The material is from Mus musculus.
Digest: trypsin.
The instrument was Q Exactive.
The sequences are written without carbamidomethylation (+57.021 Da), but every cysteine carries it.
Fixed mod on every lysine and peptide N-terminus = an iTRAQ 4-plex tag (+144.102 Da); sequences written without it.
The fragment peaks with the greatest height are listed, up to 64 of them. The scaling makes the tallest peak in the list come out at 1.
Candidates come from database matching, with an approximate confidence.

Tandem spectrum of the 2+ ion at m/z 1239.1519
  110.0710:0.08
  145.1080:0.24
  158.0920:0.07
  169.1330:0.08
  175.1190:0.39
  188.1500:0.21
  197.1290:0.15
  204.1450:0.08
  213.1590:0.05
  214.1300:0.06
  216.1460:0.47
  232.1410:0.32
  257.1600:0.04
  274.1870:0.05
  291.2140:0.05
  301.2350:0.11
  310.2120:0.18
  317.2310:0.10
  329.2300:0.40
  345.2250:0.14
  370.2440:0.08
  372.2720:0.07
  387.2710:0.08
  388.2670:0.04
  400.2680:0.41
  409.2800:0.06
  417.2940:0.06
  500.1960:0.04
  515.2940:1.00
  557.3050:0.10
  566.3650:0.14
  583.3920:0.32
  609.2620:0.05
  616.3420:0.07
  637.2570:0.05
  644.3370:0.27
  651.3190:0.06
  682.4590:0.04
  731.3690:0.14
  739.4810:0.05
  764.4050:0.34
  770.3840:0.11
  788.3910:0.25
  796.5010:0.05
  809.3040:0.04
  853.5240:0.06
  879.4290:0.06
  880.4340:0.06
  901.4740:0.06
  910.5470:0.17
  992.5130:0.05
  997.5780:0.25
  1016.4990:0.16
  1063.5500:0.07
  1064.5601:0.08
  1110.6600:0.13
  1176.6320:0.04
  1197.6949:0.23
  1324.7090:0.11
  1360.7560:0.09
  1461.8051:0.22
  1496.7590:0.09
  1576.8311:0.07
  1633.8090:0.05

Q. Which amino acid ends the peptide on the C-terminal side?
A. Arginine (R).

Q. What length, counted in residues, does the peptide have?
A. It contains 24 residues.

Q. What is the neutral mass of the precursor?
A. That works out to 2476.289 Da: (m/z − 1.00728) × 2.

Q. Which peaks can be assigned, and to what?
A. 145.1080 [whole tag]; 158.0920 [y1-NH3]; 169.1330 [internal-VP-CO]; 175.1190 [y1]; 188.1500 [a1]; 197.1290 [internal-VP]; 213.1590 [internal-VL]; 216.1460 [b1]; 257.1600 [y2-NH3]; 274.1870 [y2]; 301.2350 [a2]; 310.2120 [internal-PVL]; 329.2300 [b2]; 370.2440 [y3-NH3]; 372.2720 [a3]; 387.2710 [y3]; 400.2680 [b3]; 409.2800 [internal-VPVL]; 515.2940 [b4]; 566.3650 [y5-NH3]; 583.3920 [y5]; 616.3420 [a5]; 644.3370 [b5]; 682.4590 [y6]; 731.3690 [b6]; 739.4810 [y7]; 770.3840 [b7-H2O]; 788.3910 [b7]; 796.5010 [y8]; 853.5240 [y9]; 901.4740 [b8]; 910.5470 [y10]; 997.5780 [y11]; 1016.4990 [b9]; 1110.6600 [y12]; 1197.6949 [y13]; 1360.7560 [y14]; 1461.8051 [y15]; 1576.8311 [y16]

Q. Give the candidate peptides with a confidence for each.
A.
1) ALADESGLDTYSLSGGGGVPVLVR (confident, 99%)

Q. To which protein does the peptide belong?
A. Alpha-N-acetylglucosaminidase (Naglu, O88325), residues 53 to 76.

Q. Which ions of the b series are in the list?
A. b1, b2, b3, b4, b5, b6, b7, b8 and b9.

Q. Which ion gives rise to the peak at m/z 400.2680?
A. The annotation at m/z 400.2680 is b3, which stands for the first 3 residues (ALA), charge 1+.